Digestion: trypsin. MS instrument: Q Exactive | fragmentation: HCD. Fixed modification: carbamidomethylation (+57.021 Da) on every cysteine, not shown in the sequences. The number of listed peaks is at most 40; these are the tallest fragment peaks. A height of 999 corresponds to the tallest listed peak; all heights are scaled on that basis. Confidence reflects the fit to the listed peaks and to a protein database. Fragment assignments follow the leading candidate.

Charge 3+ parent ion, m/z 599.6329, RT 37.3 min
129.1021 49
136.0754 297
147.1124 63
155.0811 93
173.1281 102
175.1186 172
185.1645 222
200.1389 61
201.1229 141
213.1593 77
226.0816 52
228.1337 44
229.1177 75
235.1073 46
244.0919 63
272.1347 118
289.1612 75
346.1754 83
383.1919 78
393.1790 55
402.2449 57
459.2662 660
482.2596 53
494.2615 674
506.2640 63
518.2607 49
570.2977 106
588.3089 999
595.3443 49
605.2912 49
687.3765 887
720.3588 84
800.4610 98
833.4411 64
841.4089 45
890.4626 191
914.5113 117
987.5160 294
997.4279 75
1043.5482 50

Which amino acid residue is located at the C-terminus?
It is arginine (R).

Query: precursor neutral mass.
Result 1795.877 Da; calc: (m/z − 1.00728) × 3.

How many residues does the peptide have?
16 residues.

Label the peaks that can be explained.
  588.3089 y5
  687.3765 y6
  459.2662 y4
  136.0754 Imm-Y
  175.1186 y1
  201.1229 b2
  272.1347 y2-NH3
  914.5113 y8
  570.2977 y5-H2O
  173.1281 a2
  800.4610 y7
  346.1754 b3-H2O
  229.1177 internal VE
  997.4279 b9
  289.1612 y2
  244.0919 internal EN
  200.1389 internal NI-CO
  402.2449 y3
  226.0816 internal EN-H2O
  1043.5482 y9
  518.2607 b5-H2O
  605.2912 b6-H2O
  235.1073 internal YA
  228.1337 internal NI

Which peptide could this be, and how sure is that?
LSYATSMENIVEGLNR
Confidence: very strong
Likely interfering peptide: VLPGIDVLMDK (2+, m/z 600.34): y1 147.1124, b2 213.1593, y3 393.1790, y4 506.2640, b6 595.3443, y6 720.3588, y7 833.4411, y8 890.4626, y9 987.5160